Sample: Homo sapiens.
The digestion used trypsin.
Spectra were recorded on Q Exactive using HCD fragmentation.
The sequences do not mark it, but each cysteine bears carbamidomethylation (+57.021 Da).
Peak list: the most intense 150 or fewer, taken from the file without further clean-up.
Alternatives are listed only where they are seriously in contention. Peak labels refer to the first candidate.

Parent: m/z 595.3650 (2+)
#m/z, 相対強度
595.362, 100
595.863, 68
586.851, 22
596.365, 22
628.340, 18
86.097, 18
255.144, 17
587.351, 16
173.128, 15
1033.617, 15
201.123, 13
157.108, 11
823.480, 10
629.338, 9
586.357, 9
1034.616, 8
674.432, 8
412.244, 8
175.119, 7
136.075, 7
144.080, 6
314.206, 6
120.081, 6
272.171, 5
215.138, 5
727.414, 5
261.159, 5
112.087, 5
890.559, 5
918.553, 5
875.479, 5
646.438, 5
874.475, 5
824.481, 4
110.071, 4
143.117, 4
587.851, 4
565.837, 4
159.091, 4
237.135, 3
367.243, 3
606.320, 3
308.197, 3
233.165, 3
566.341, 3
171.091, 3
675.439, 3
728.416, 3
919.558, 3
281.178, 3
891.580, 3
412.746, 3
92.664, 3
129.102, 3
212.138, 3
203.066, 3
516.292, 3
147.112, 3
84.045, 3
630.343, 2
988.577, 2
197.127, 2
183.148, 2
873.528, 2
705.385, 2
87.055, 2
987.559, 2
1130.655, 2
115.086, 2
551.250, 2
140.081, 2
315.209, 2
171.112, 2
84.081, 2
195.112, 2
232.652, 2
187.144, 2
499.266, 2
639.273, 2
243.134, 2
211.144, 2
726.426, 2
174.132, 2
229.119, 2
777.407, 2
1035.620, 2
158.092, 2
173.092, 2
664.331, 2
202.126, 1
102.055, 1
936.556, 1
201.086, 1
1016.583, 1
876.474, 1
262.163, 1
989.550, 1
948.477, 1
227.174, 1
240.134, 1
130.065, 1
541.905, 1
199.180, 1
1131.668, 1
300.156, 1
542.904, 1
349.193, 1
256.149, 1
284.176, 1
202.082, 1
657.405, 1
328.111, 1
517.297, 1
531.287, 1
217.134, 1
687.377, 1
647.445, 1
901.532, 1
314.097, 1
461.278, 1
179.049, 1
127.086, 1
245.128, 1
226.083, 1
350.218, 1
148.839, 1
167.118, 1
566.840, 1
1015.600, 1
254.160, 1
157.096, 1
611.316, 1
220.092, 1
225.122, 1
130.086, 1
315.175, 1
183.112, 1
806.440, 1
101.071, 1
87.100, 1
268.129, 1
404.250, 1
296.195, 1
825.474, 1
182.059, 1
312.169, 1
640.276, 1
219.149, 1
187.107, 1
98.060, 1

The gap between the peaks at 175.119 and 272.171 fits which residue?
Spacing 97.052 -> proline (P), residue mass 97.053.

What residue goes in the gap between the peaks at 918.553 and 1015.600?
The gap amounts to 97.047; the matching residue is proline (P) at residue mass 97.053.

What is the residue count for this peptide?
11 residues.

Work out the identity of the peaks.
175.119 [y1], 272.171 [y2], 726.426 [y7], 823.480 [y8], 412.244 [y8++], 211.144 [b2], 367.243 [b3], 918.553 [b9], 1015.600 [b10], 157.108 [y1-H2O], 158.092 [y1-NH3], 254.160 [y2-H2O], 255.144 [y2-NH3], 350.218 [b3-NH3], 901.532 [b9-NH3], 183.148 [a2], 890.559 [a9], 586.357 [precursor-H2O++], 586.851 [precursor-NH3++], 595.362 [precursor++], 240.134 [int APA], 84.081 [imm. K-NH3], 86.097 [imm. L/I], 112.087 [imm. R-NH3], 87.100 [imm. L/I 13C], 256.149 [y2-NH3 13C], 412.746 [y8++ 13C], 587.351 [precursor-NH3++ 13C], 587.851 [precursor-NH3++ 13C2], 595.863 [precursor++ 13C], 596.365 [precursor++ 13C2], 824.481 [y8 13C], 919.558 [b9 13C]

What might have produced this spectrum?
LPRPKAPASPR
Certainty: probable